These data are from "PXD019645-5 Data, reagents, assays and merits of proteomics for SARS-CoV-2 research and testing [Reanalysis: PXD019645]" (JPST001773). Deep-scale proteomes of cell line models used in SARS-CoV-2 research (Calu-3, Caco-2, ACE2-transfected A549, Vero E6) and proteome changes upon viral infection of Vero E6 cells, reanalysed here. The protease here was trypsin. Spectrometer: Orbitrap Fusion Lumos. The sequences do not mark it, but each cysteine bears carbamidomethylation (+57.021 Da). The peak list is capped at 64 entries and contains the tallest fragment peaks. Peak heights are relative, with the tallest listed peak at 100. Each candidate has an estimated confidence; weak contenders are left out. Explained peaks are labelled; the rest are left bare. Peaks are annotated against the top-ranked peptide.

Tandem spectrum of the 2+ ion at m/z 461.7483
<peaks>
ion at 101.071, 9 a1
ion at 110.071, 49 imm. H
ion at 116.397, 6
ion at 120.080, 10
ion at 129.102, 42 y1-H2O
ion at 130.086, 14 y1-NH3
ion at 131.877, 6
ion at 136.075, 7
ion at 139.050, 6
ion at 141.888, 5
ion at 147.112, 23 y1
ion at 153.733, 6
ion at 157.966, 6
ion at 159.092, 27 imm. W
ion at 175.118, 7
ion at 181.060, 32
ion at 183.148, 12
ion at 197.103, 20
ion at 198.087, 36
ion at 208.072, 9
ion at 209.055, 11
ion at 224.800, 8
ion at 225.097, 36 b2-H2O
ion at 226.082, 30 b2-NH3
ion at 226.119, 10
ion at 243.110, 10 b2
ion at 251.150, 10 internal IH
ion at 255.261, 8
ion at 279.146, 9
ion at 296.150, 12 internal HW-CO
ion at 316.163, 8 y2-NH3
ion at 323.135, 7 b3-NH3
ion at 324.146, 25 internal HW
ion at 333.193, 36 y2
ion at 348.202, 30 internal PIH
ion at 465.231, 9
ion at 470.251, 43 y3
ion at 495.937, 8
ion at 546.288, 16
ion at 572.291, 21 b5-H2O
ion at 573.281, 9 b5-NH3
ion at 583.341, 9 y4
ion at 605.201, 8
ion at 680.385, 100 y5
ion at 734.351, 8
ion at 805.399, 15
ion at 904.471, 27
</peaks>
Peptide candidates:
1) QNPIHWK (confident)
Calculated mass: 921.4821 Da; Share of listed intensity explained: 64%; Backbone bonds with an ion: 5 of 6; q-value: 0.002; Observed mass: 921.482 Da; Stretches of unproven order: Q1-N2